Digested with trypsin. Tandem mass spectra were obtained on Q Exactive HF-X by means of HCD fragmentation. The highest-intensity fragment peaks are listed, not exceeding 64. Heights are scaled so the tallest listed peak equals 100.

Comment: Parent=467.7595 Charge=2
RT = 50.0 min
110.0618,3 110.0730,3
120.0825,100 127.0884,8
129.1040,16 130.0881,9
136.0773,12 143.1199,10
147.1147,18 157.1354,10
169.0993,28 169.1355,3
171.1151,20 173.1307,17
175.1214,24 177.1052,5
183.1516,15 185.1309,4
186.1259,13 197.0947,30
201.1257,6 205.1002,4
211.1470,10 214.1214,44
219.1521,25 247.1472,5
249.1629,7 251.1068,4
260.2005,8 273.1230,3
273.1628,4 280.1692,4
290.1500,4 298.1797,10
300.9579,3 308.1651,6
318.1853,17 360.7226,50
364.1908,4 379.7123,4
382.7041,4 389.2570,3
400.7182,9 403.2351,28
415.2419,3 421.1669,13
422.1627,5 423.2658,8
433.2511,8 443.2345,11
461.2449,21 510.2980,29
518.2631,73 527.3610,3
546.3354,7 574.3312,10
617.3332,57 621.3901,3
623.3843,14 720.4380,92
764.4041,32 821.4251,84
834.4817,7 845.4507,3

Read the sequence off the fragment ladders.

For the precursor at m/z 467.7595 in charge state 2+, the neutral mass is 933.504 Da.

Reading the y ions from the C-terminus, with water plus a proton (19.018) as the start:
y1 175.1214: +156.1036 = R
y2 290.1500: +115.0286 = D
y3 403.2351: +113.0851 = L/I
y4 518.2631: +115.0280 = D
y5 617.3332: +99.0701 = V
y6 764.4041: +147.0709 = F
y7 821.4251: +57.0210 = G
Spacing between the final y ion and MH+: 113.09 = L/I

From a start of one proton (1.007), the b ions read from the N-terminal end:
b2 171.1151: +170.1078 = possibly A + V, or G + L/I
b3 318.1853: +147.0702 = F

Peptide matched to the spectrum: LGFVDLDR, computed mass 933.492 Da. The ladders do not distinguish L from I.

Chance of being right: 99%
Annotation: 120.0825 [immonium F], 143.1199 [a(2)], 171.1151 [b(2)], 175.1214 [y(1)], 177.1052 [int GF-CO], 205.1002 [int GF], 219.1521 [int FV-CO], 247.1472 [int FV], 273.1230 [y(2)-NH3], 290.1500 [y(2)], 318.1853 [b(3)], 382.7041 [y(6)^2+], 403.2351 [y(3)], 518.2631 [y(4)], 617.3332 [y(5)], 764.4041 [y(6)], 821.4251 [y(7)]
Another precursor seems to contribute: VNPLSYIK/2 at m/z 467.28, with 147.1147 [y(1)], 214.1214 [b(2)], 260.2005 [y(2)], 423.2658 [y(3)], 510.2980 [y(4)], 623.3843 [y(5)], 720.4380 [y(6)], 834.4817 [y(7)]